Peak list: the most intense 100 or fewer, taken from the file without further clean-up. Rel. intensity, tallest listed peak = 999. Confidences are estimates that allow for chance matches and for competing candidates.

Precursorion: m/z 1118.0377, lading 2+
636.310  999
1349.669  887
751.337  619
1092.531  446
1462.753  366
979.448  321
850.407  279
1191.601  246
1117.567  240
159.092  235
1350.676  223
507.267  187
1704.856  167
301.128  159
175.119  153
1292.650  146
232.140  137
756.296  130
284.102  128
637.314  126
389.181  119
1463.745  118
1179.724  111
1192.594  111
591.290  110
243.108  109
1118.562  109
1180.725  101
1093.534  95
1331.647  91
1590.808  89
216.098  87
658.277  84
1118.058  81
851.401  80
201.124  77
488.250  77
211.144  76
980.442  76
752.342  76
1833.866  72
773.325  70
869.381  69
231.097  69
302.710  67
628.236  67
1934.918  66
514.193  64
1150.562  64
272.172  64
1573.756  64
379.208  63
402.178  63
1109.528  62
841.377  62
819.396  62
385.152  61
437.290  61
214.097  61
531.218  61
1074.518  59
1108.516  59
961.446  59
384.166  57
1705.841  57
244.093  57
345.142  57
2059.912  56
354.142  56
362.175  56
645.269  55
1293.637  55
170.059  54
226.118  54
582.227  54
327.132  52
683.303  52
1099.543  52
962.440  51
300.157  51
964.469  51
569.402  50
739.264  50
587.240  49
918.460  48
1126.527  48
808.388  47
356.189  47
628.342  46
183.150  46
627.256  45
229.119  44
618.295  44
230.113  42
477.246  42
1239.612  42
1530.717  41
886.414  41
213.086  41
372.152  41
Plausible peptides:
  WNTENQLGTVIEVN[Deamidated]EQFGR [confident]
Elemental formula: C97H147N27O34
Error: +0.2 ppm
Matched intensity: 72%
Backbone bonds with an ion: 17 of 18
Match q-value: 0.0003
Protein match: Probable voltage-dependent anion-selective channel (vdac-1, Q21752)
Location: 76-94
Protein's organism: Caenorhabditis elegans
Neutral mass: 2234.061 Da
Peak labels: y(5) at 636.31, y(12) at 1349.67, y(6) at 751.34, y(9) at 1092.53, y(13) at 1462.75, y(8) at 979.45, y(7) at 850.41, y(10) at 1191.60, immonium W at 159.09, y(12)+i at 1350.68, y(4) at 507.27, y(15) at 1704.86, b(2) at 301.13, y(1) at 175.12, y(11) at 1292.65, y(2) at 232.14, b(6)-NH3 at 756.30, b(2)-NH3 at 284.10, y(5)+i at 637.31, y(13)+i at 1463.75, y(10)+i at 1192.59, internal-NQ at 243.11, y(9)+i at 1093.53, y(12)-H2O at 1331.65, y(14) at 1590.81, internal-NT at 216.10, internal-TV at 201.12, y(8)+i at 980.44, y(6)+i at 752.34, b(6) at 773.33, b(7)-NH3 at 869.38, internal-TE at 231.10, b(5)-NH3 at 628.24, b(4)-NH3 at 514.19, y(3) at 379.21, b(3) at 402.18, p-NH3²⁺ at 1109.53, b(3)-NH3 at 385.15, b(4) at 531.22, y(9)-H2O at 1074.52, y(8)-H2O at 961.45, b(3)-H2O at 384.17, internal-EN at 244.09, internal-NTE at 345.14, internal-ENQ-H2O at 354.14, internal-NTE-H2O at 327.13, b(5)-H2O at 627.26, internal-EV at 229.12, y(5)-H2O at 618.30, internal-TE-H2O at 213.09, internal-ENQ at 372.15

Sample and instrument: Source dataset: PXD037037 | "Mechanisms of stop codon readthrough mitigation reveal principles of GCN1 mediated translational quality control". Organisms in this study: Caenorhabditis elegans and Homo sapiens. The protease used was trypsin. Instrument: Q Exactive HF (fragmentation by HCD).